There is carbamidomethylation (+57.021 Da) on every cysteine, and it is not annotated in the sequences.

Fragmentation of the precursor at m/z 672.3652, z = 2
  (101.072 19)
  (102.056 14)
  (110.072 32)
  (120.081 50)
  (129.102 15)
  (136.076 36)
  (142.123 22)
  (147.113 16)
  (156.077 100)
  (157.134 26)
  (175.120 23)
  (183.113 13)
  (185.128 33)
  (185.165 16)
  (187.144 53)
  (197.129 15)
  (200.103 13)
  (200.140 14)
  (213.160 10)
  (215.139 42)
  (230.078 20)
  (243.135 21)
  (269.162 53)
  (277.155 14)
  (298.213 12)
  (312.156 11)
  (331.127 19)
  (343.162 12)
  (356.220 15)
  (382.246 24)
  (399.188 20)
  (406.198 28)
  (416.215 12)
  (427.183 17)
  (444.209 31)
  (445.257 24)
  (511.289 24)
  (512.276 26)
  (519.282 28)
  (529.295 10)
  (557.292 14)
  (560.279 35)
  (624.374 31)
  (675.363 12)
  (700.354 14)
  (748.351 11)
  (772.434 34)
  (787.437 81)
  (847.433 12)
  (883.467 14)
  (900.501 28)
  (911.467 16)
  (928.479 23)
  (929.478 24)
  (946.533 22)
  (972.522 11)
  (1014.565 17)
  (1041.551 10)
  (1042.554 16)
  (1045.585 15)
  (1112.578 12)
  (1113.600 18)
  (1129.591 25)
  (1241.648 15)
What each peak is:
* 156.077 = y1
* 269.162 = y2
* 382.246 = y3
* 511.289 = y4
* 624.374 = y5
* 787.437 = y6
* 1014.565 = y8
* 1129.591 = y9
* 215.139 = b2
* 444.209 = b4
* 557.292 = b5
* 197.129 = b2-H2O
* 312.156 = b3-H2O
* 427.183 = b4-NH3
* 187.144 = a2
* 416.215 = a4
* 529.295 = a5
* 230.078 = int(DN)
* 243.135 = int(LE)
* 277.155 = int(IY)
* 331.127 = int(TDN)
* 343.162 = int(DNI)
* 356.220 = int(LEI)
* 406.198 = int(YLE)
* 519.282 = int(IYLE)
* 102.056 = imm(E)
* 110.072 = imm(H)
* 136.076 = imm(Y)
Peptide matches:
* LTDNIYLEILH (almost certain, 99%)
Modifications: none
Chemical formula: C62H98N14O19
Error: +1.9 ppm
Matched intensity: 53%
Cleavages seen: 9 of 10
Source protein: Deoxynucleoside triphosphate triphosphohydrolase SAMHD1 (SAMHD1, Q5ZJL9)
Organism: Gallus gallus
Cleavage: one end was not made by the enzyme
Residues whose order the peaks leave open: L1-T2

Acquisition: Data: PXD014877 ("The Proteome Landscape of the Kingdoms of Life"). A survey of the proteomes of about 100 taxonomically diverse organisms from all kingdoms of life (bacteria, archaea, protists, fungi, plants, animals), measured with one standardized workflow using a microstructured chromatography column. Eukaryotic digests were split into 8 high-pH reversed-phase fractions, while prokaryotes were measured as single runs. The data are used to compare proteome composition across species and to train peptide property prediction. Conditions of this sample: organism: Gallus gallus; fraction: high-pH fraction 7. The digest was prepared with trypsin. MS instrument: Q Exactive | fragmentation: HCD.